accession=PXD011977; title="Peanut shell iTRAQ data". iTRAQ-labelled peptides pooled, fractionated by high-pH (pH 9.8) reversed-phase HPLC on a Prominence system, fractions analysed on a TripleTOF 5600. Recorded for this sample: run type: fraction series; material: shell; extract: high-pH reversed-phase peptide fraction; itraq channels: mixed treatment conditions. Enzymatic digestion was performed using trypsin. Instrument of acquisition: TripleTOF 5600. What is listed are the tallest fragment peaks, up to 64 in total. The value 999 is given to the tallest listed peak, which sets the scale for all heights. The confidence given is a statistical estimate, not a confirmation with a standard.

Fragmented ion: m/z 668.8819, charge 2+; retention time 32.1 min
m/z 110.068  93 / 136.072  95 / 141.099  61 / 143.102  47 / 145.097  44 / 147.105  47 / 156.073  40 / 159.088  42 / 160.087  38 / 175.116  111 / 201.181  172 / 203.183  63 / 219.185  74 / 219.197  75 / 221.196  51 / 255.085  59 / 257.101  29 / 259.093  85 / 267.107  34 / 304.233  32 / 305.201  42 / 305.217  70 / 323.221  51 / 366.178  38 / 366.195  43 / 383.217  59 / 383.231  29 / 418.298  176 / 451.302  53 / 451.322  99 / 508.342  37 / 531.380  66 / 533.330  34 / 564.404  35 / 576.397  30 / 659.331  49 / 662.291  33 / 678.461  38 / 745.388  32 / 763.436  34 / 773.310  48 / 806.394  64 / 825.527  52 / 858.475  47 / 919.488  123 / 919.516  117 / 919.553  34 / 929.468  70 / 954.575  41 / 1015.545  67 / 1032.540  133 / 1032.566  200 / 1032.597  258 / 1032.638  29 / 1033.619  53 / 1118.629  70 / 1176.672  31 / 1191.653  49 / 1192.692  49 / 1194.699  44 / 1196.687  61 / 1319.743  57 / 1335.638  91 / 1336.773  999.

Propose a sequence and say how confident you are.
(+304.21)-LLFFEHAR
ID confidence: high, 99%

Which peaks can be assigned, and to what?
110.068 is imm H, 175.116 is y1, 366.195 is y3-NH3, 383.217 is y3, 418.298 is b1, 531.380 is b2, 659.331 is y5, 678.461 is b3, 806.394 is y6, 825.527 is b4, 919.488 is y7, 954.575 is b5, 1336.773 is precursor